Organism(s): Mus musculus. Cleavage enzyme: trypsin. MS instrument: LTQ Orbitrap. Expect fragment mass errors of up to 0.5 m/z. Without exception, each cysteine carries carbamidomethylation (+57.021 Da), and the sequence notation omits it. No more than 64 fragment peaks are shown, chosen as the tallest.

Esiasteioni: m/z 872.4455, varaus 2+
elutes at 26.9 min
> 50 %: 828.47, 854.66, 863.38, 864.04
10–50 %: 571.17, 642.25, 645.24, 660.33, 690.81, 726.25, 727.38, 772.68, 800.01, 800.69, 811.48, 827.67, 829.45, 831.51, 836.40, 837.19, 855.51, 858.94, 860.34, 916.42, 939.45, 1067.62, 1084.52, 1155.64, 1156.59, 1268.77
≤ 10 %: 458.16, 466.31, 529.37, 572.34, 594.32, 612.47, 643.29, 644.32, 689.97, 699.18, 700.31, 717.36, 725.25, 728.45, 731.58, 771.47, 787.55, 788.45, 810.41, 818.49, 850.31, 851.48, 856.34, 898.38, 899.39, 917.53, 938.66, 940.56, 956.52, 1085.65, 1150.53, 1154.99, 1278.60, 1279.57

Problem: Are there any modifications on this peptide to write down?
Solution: Yes. To be listed: a heavy SILAC label on K15.

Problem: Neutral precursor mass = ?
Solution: It is 1742.876 Da, since (m/z − 1.00728) × 2 gives that value.

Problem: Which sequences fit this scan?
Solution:
- EAFQLAQQPHQNQAK[Label:13C(6)]: near certain

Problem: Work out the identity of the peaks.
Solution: [(828.47, "y7"), (863.38, "p-18^2"), (1155.64, "y10"), (939.45, "y8-17"), (829.45, "y7 isotope"), (916.42, "b8"), (772.68, "y13^2"), (571.17, "b5-18"), (642.25, "b6-18"), (1084.52, "y9"), (1156.59, "y10 isotope"), (1067.62, "y9-17"), (1268.77, "y11"), (811.48, "y7-17"), (660.33, "b6"), (899.39, "b8-17"), (956.52, "y8"), (594.32, "y5"), (731.58, "y6"), (1278.60, "b11"), (788.45, "b7"), (466.31, "y4"), (699.18, "y12^2"), (940.56, "y8-17 isotope"), (1085.65, "y9 isotope"), (458.16, "b4-18"), (810.41, "y7-18"), (898.38, "b8-18"), (1150.53, "b10"), (771.47, "b7-17"), (1279.57, "b11 isotope"), (917.53, "b8 isotope")]

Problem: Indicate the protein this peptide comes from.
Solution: Non-SMC condensin I complex, subunit G (Ncapg, E9PWG6), residues 12 to 26.

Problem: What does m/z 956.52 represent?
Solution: Ion y8 is the peak at m/z 956.52: the last 8 residues (QPHQNQAK), charge 1+.

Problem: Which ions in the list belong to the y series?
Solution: y4, y5, y6, y7, y8, y9, y10, y11, y12 and y13.

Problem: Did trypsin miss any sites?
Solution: No site was missed.